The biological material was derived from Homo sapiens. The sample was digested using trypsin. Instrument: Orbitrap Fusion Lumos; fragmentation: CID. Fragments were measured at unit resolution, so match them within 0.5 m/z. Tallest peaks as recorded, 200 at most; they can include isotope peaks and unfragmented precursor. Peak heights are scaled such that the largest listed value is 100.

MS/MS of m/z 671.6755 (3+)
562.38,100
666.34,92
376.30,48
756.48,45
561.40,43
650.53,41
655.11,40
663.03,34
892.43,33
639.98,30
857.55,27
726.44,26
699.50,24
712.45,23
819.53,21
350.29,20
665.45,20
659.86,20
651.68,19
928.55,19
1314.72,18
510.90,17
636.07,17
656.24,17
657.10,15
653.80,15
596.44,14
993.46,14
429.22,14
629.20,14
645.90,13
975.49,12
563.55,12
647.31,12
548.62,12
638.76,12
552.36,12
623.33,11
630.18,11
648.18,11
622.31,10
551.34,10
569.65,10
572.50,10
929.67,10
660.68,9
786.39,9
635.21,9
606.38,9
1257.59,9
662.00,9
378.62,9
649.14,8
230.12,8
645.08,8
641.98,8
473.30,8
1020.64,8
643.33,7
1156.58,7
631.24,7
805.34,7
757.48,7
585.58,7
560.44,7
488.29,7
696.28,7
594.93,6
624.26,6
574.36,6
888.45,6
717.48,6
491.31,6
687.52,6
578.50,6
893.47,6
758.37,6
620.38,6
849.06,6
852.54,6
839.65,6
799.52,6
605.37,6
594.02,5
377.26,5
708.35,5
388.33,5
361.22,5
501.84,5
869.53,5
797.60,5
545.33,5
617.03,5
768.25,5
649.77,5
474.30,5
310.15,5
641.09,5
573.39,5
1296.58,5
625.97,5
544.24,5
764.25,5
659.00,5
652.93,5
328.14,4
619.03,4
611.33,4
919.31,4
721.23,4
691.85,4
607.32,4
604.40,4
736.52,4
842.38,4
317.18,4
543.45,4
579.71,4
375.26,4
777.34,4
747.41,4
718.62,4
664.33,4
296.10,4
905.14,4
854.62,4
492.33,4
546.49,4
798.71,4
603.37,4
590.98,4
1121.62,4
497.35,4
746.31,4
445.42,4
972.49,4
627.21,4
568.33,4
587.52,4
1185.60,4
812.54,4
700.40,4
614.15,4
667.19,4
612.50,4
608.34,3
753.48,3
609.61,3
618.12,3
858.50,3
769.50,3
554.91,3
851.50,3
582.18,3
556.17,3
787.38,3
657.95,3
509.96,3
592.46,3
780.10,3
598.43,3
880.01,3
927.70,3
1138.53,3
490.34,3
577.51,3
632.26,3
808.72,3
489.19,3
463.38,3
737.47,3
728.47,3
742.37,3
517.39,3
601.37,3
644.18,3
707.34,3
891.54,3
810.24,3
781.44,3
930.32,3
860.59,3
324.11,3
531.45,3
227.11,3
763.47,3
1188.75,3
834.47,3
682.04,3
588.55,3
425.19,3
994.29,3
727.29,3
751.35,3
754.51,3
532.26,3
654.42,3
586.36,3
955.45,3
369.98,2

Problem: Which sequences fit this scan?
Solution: (+229.16)-SAYDPETYTGHWK(+229.16) (prob. 0.99)

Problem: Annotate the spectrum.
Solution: y1 at 376.30 | y2 at 562.38 | y3 at 699.50 | y3^2 at 350.29 | y4 at 756.48 | y5 at 857.55 | y6 at 1020.64 | y6^2 at 510.90 | y7 at 1121.62 | y7^2 at 561.40 | b1 at 317.18 | b2 at 388.33 | b3 at 551.34 | b4 at 666.34 | b5 at 763.47 | b6 at 892.43 | b7 at 993.46 | b8 at 1156.58 | b9 at 1257.59 | b9^2 at 629.20 | b10 at 1314.72 | b11^2 at 726.44 | b12^2 at 819.53 | y7-18^2 at 552.36 | b7-18 at 975.49 | y1 isotope at 377.26 | y2 isotope at 563.55 | b4 isotope at 667.19 | y3 isotope at 700.40 | y4 isotope at 757.48 | y5 isotope at 858.50 | b6 isotope at 893.47 | b7 isotope at 994.29

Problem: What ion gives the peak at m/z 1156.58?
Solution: The signal at m/z 1156.58 is annotated b8: the first 8 residues (SAYDPETY), charge 1+.

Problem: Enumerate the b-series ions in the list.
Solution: b1, b2, b3, b4, b5, b6, b7, b8, b9, b10, b11 and b12.

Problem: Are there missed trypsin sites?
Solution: No missed cleavages.